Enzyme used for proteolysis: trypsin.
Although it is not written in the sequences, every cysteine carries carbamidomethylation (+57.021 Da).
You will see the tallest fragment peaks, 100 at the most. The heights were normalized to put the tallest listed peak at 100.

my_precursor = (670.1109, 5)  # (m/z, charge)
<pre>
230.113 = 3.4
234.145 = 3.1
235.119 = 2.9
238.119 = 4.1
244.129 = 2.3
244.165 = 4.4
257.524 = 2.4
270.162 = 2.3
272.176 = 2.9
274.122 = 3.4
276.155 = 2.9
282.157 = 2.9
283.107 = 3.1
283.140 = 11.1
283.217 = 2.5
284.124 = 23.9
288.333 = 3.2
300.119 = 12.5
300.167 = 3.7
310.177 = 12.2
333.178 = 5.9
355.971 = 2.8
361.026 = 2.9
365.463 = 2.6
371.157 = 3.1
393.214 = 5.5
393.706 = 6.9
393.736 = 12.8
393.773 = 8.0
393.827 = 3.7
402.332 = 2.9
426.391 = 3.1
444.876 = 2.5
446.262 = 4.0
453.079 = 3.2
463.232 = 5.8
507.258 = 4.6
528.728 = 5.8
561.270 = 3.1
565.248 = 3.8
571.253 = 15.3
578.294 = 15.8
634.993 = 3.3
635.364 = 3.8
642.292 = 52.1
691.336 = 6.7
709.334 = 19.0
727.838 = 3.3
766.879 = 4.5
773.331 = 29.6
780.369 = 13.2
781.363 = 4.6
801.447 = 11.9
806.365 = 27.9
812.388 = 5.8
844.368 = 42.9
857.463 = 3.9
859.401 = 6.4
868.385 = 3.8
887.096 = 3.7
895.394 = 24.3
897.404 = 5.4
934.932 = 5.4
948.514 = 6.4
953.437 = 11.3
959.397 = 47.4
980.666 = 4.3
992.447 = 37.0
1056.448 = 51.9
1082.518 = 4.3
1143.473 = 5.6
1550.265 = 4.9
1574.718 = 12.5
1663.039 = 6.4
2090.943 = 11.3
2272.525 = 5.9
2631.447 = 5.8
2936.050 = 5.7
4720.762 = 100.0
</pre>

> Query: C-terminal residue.
K, lysine.

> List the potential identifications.
NGKYDLDFKNPHSAESTWLSPDAMANM(+15.99)YK - 0.99

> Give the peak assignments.
235.12 (PH internal), 272.18 (a3), 274.12 (AMA internal), 282.16 (b3-H2O), 283.14 (b3-NH3), 284.12 (PDA internal), 300.12 (SPD internal), 300.17 (b3), 310.18 (y2), 371.16 (SPDA internal), 393.21 (y3-CH4SO), 463.23 (b4), 507.26 (y4-CH4SO), 528.73 (y9^2+), 571.25 (y4), 578.29 (y5-CH4SO), 642.29 (y5), 691.34 (b6), 709.33 (y6-CH4SO), 773.33 (y6), 780.37 (y7-CH4SO), 806.37 (b7), 844.37 (y7), 895.39 (y8-CH4SO), 953.44 (b8), 959.40 (y8), 992.45 (y9-CH4SO), 1056.45 (y9), 1143.47 (y10), 2090.94 (b18)

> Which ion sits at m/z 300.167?
Assignment for m/z 300.167: b3, i.e. the first 3 residues (NGK), charge 1+.

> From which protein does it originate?
Enolase (ENO, Q27877), residues 254 to 282 (not unique: other genes encoding it, 1).